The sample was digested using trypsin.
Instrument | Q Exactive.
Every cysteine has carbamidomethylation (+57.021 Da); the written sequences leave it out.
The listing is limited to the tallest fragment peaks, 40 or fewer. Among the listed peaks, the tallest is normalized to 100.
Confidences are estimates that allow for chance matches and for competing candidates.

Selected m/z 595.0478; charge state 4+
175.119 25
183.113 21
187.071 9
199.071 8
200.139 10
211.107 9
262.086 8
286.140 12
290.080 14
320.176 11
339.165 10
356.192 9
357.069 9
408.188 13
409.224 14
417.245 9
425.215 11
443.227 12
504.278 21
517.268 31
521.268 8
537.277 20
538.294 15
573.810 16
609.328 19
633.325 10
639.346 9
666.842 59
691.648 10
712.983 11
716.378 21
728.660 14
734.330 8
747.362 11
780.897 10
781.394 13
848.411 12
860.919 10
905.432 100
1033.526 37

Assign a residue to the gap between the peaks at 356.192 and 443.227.
Here the gap is 87.035, a match for serine (S) with its residue mass of 87.032.

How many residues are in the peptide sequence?
Residues: 21.

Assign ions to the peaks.
175.119 (y1 +R) | 417.245 (y3 +LE) | 504.278 (y4 +S) | 633.325 (y5 +E) | 747.362 (y6 +N) | 848.411 (y7 +T) | 905.432 (y8 +G) | 1033.526 (y9 +K) | 517.268 (y9^2+) | 573.810 (y10^2+ +L) | 609.328 (y11^2+ +A) | 666.842 (y12^2+ +D) | 716.378 (y13^2+ +V) | 780.897 (y14^2+ +E) | 860.919 (y15^2+ +C) | 356.192 (b3 +QVQ) | 443.227 (b4 +S) | 211.107 (b2-17) | 339.165 (b3-17) | 425.215 (b4-18) | 538.294 (b5-18) | 639.346 (b6-18) | 200.139 (a2) | 187.071 (DA internal) | 262.086 (TC internal) | 286.140 (VDA internal) | 290.080 (CE internal) | 781.394 (y14^2+ M+1)

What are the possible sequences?
QVQSLTCEVDALKGTNESLER
P(correct): 0.99

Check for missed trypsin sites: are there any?
The sequence shows 1: after K13.

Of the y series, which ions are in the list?
y1, y3, y4, y5, y6, y7, y8, y9, y10, y11, y12, y13, y14 and y15.

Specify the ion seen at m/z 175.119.
m/z 175.119: y1, the last residue (R), charge 1+.

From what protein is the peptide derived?
Vimentin (Vim, P20152), residues 322 to 342.